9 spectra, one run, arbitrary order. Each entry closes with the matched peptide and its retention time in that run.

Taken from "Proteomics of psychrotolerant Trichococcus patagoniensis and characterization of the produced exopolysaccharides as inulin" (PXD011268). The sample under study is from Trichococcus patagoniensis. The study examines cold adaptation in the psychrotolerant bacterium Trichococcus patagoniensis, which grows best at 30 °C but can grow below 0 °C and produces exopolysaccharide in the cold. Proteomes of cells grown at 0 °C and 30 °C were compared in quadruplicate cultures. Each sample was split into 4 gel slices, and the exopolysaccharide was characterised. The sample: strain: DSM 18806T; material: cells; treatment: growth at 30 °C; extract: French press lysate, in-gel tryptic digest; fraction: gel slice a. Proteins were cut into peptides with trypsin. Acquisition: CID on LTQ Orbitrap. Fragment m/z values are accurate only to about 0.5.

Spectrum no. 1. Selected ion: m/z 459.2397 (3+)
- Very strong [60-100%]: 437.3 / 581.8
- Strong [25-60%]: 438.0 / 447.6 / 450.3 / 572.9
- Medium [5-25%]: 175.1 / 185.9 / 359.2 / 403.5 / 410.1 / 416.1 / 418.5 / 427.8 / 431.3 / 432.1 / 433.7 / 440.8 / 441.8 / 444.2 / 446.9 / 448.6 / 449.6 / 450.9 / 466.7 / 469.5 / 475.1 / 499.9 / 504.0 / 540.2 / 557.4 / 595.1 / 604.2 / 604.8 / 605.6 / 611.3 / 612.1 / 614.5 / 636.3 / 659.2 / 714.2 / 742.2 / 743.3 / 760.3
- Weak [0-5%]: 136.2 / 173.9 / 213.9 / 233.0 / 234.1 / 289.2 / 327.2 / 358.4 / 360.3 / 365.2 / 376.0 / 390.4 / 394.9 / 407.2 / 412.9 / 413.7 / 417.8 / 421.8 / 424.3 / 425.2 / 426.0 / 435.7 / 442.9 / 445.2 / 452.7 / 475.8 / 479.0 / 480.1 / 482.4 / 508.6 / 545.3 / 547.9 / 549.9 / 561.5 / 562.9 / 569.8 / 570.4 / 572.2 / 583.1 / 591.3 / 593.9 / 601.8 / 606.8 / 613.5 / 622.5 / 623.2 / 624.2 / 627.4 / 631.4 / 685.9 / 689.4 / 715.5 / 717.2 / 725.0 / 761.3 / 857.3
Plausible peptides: {"NVRAEM[+15.9949]NTPLSK": 0.99}
Interpreted peaks: y(2) at 234.1, b(6)++ at 359.2, b(7)++ at 416.1, y(4) at 444.2, y(4) 13C at 445.2, b(8)++ at 466.7, y(5) at 545.3, b(5) at 570.4, y(10)-H2O++ at 572.9, y(10)++ at 581.8, y(6) at 659.2
RT (min): 12.3

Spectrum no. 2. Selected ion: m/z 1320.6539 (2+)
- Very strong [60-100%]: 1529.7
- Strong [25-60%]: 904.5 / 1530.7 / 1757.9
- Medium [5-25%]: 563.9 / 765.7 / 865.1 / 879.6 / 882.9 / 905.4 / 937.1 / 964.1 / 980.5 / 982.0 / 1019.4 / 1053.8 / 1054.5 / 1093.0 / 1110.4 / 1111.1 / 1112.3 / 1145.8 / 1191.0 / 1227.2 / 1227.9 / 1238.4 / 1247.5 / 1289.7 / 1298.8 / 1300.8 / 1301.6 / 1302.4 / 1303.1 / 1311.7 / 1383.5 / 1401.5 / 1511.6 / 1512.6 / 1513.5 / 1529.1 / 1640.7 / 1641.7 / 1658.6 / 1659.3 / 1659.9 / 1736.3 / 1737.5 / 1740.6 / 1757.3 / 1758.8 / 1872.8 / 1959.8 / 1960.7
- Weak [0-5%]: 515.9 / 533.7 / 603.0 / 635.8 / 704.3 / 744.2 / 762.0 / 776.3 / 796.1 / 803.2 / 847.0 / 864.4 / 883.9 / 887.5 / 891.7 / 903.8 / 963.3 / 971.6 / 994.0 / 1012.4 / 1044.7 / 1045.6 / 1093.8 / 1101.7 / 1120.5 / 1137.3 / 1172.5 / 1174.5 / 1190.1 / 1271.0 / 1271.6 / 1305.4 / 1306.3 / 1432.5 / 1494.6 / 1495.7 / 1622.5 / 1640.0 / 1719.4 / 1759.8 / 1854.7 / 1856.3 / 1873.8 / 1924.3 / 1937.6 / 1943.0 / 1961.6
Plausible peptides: {"VSYAIFSDVEPNPTTDTVNRGTEK": 0.99}
Interpreted peaks: y(6) at 704.3, y(14)++ at 765.7, y(7) at 803.2, b(8)-H2O at 865.1, y(8) at 904.5, y(8) 13C at 905.4, y(18)++ at 980.5, y(9) at 1019.4, y(19)++ at 1053.8, y(20)++ at 1110.4, y(10) at 1120.5, y(22)++ at 1227.9, y(23)++ at 1271.0, y(12)-NH3 at 1301.6, y(12)-NH3 13C at 1302.4, b(13)-H2O at 1401.5, y(13) at 1432.5, y(14)-H2O at 1511.6, y(14)-NH3 at 1512.6, y(14)-NH3 13C at 1513.5, y(14) at 1529.7, y(14) 13C at 1530.7, y(15)-H2O at 1640.7, y(15)-NH3 at 1641.7, y(15) at 1658.6, y(16) at 1757.9, y(16) 13C at 1758.8, y(17)-H2O at 1854.7, y(17) at 1872.8, y(17) 13C at 1873.8, y(18) at 1959.8, y(18) 13C at 1960.7
RT (min): 35.0

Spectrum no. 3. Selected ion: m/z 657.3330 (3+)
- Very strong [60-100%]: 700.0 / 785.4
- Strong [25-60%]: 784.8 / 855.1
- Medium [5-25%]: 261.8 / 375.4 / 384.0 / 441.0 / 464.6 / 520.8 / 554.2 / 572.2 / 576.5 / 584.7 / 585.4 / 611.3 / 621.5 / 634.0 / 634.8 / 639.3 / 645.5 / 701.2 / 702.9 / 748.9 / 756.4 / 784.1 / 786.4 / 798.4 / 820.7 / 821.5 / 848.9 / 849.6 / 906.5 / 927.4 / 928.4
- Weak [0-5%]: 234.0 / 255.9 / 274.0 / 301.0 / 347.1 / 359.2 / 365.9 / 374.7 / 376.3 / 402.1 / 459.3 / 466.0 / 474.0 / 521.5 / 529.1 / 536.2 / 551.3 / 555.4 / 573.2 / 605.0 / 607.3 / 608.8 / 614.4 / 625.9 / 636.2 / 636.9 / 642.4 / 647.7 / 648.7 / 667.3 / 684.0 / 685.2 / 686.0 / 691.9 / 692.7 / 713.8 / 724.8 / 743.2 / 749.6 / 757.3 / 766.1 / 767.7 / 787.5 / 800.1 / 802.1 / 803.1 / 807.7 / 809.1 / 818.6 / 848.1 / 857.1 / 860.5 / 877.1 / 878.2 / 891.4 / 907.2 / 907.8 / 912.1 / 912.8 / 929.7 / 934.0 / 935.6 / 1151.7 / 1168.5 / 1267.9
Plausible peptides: {"TGDGAGIMVQIPHHFFSR": 0.99}
Interpreted peaks: b(3) at 274.0, b(5) at 402.1, b(6) at 459.3, y(8)++ at 520.8, b(7)-H2O at 554.2, b(7) at 572.2, b(7) 13C at 573.2, y(9)++ at 584.7, b(13)++ at 639.3, y(11)++ at 700.0, y(12)++ at 756.4, y(13)++ at 784.8, y(14)++ at 820.7, y(15)++ at 848.9, b(16)++ at 855.1, y(16)++ at 906.5, y(7) at 927.4, y(7) 13C at 928.4, y(9) at 1168.5
RT (min): 38.2

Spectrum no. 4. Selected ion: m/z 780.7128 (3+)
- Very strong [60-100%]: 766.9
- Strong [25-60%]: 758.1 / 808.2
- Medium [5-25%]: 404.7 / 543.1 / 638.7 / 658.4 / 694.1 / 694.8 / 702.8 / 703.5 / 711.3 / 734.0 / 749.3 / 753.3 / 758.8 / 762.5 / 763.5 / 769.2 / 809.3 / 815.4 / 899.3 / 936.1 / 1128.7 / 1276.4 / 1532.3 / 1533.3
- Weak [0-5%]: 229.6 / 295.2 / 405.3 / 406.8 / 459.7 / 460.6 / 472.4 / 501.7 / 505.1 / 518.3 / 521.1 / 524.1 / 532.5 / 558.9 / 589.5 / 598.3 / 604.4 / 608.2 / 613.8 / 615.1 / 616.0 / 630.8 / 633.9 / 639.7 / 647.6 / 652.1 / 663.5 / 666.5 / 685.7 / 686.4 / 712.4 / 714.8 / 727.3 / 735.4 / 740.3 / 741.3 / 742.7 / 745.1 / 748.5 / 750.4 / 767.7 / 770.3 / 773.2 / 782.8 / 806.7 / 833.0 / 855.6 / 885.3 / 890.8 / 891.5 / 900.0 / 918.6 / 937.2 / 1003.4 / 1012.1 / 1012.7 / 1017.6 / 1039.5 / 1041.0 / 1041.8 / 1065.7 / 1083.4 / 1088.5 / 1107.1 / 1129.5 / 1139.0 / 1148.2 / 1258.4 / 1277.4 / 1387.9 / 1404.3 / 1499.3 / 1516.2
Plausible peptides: {"KMQQNQEQNFQQPPAPEAAR": 0.99}
Interpreted peaks: y(8)++ at 404.7, y(5) at 543.1, b(10)++ at 638.7, b(11)++ at 702.8, y(7) at 711.3, y(7) 13C at 712.4, b(6)-NH3 at 741.3, b(6) at 758.1, b(12)++ at 766.9, y(8) at 808.2, y(8) 13C at 809.3, b(13)++ at 815.4, b(15)++ at 899.3, y(18)++ at 1041.0, b(19)++ at 1083.4, b(10)-H2O at 1258.4, b(10) at 1276.4, b(10) 13C at 1277.4, b(12) at 1532.3, b(12) 13C at 1533.3
RT (min): 17.1

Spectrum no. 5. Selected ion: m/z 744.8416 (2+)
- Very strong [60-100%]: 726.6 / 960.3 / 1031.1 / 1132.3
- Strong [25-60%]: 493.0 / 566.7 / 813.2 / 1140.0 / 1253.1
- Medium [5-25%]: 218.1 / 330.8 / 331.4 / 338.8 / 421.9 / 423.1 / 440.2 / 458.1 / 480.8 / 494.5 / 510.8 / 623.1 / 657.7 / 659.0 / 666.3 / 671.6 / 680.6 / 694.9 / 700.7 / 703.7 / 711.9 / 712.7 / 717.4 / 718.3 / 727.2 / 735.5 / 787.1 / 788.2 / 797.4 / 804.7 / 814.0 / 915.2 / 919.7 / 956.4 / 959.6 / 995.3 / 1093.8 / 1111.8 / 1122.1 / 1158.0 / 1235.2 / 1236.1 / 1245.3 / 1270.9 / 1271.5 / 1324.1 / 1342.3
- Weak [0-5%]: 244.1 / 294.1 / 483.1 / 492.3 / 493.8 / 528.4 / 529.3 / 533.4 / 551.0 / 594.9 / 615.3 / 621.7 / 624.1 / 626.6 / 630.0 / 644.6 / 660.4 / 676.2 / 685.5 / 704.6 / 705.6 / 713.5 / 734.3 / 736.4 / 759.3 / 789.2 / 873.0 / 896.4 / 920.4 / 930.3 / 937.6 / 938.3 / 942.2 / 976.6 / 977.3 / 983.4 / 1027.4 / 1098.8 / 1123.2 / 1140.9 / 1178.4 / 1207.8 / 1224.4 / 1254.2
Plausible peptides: {"ENLTAM[+15.9949]M[+15.9949]DGYIAK": 0.99}
Interpreted peaks: y(2) at 218.1, b(3)-H2O at 338.8, b(4) at 458.1, y(5) at 551.0, y(10)++ at 566.7, y(11)++ at 623.1, b(6) at 676.2, parent-H2O++ at 735.5, y(7) at 813.2, y(7) 13C at 814.0, b(8) at 938.3, y(8)-H2O at 942.2, y(8) at 960.3, b(9)-H2O at 977.3, b(9) at 995.3, y(9) at 1031.1, y(10) at 1132.3, b(10) at 1158.0, y(11) at 1245.3, b(11) at 1271.5, b(12) at 1342.3
RT (min): 20.0

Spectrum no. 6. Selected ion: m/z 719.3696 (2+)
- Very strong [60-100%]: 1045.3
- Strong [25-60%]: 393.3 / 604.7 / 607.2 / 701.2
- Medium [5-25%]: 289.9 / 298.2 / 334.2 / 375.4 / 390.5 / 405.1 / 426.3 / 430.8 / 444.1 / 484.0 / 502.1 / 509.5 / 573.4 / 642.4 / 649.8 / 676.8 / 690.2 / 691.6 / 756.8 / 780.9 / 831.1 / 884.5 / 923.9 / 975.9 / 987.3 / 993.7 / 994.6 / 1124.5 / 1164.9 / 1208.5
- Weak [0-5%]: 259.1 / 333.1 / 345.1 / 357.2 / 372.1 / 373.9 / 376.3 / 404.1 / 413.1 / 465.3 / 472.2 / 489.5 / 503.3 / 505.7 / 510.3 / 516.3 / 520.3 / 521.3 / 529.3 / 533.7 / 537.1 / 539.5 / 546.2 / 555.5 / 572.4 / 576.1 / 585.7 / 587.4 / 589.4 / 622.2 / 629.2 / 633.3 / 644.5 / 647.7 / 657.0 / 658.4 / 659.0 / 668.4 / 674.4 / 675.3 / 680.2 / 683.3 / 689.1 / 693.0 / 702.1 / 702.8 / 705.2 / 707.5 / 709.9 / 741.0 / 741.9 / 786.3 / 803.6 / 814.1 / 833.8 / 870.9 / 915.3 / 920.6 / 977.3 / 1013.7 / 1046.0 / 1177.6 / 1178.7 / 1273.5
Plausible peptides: {"NDYPDLLYPSLK": 0.99}
Interpreted peaks: b(3) at 393.3, y(4) at 444.1, y(10)++ at 604.7, y(5) at 607.2, b(6)-NH3 at 701.2, b(6)-NH3 13C at 702.1, b(7)-NH3 at 814.1, b(7) at 831.1, b(8)-NH3 at 977.3, y(9) at 1045.3, y(10) at 1208.5
RT (min): 39.0

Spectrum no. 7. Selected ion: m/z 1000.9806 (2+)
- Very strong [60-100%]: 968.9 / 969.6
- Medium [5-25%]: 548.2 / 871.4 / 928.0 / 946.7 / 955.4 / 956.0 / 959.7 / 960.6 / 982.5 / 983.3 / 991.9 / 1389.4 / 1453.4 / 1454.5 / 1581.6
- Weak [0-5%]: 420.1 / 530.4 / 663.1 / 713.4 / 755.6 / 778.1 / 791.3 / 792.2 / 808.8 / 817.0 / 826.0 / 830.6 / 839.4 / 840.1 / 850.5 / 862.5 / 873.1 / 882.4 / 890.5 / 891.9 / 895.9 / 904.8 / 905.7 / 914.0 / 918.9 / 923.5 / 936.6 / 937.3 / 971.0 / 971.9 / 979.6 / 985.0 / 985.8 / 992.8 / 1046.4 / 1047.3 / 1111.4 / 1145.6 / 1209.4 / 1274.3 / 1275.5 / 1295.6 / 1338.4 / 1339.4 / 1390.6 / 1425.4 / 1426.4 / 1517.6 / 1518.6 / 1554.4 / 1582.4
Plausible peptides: {"M[+15.9949]AVEETGRGVYEDKC[+57.0215]IK": 0.99}
Interpreted peaks: y(3) at 420.1, y(4) at 548.2, b(15)++ at 871.4, y(15)++ at 891.9, y(7)-H2O at 937.3, y(7) at 955.4, parent-H2O++ at 991.9, b(10) at 1046.4, b(10) 13C at 1047.3, b(11) at 1209.4, b(12) at 1338.4, b(12) 13C at 1339.4, b(13) at 1453.4, b(13) 13C at 1454.5, b(14) at 1581.6, b(14) 13C at 1582.4
RT (min): 15.8

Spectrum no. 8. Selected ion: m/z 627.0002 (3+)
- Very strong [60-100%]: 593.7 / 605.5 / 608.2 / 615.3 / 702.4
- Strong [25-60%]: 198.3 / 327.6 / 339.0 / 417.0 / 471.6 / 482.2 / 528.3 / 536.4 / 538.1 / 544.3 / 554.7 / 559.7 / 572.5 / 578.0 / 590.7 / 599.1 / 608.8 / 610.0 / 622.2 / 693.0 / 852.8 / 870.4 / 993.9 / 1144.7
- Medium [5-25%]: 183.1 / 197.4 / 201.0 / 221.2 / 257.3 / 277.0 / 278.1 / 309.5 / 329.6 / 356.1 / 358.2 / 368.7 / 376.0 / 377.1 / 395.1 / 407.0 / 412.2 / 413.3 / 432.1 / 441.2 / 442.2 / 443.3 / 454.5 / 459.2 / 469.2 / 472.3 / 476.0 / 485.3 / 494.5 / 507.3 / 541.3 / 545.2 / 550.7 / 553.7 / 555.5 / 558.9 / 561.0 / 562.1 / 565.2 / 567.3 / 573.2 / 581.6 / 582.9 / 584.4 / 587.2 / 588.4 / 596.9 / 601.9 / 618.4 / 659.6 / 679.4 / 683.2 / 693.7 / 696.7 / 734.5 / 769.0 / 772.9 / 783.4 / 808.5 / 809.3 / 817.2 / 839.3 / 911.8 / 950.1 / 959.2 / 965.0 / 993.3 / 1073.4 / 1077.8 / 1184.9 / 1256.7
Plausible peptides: {"MNLLSTLLDNAAYNVAR": 0.98}
Interpreted peaks: y(3)-H2O at 327.6, b(4)-H2O at 454.5, b(5) at 559.7, y(6) at 693.7, b(13)-H2O++ at 702.4, y(9) at 993.9
RT (min): 57.0

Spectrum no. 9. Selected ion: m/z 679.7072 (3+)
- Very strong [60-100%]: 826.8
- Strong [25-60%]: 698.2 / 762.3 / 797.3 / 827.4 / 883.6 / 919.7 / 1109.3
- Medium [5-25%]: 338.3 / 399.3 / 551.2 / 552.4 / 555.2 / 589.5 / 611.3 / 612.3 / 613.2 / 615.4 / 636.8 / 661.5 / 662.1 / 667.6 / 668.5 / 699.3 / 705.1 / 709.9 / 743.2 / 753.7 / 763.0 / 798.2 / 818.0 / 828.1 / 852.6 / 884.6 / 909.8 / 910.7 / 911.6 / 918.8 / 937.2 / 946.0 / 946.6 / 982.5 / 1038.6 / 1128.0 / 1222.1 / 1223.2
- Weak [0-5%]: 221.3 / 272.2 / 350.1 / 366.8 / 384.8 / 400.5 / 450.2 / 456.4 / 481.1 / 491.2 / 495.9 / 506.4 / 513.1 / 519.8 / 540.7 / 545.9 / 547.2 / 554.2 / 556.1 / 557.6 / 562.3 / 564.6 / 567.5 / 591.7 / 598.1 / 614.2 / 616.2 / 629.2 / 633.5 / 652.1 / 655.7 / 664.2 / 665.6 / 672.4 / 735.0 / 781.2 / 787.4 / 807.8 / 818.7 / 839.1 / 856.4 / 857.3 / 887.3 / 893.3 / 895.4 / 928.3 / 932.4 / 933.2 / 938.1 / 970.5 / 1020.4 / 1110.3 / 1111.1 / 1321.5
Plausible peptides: {"EAAIEDVKAEAIVFFKEK": 0.99}
Interpreted peaks: y(6)++ at 399.3, y(4) at 551.2, y(4) 13C at 552.4, b(11)-H2O++ at 555.2, y(15)+++ at 589.5, b(6)-H2O at 611.3, y(16)+++ at 613.2, b(6) at 629.2, y(17)+++ at 636.8, b(13)-H2O++ at 661.5, y(5) at 698.2, y(5) 13C at 699.3, y(12)++ at 705.1, y(13)++ at 762.3, y(6) at 797.3, y(6) 13C at 798.2, y(14)++ at 826.8, b(8) at 856.4, b(8) 13C at 857.3, y(15)++ at 883.6, y(16)-H2O++ at 909.8, y(16)++ at 918.8, b(17)-H2O++ or b(17)-NH3++ at 937.2
RT (min): 43.4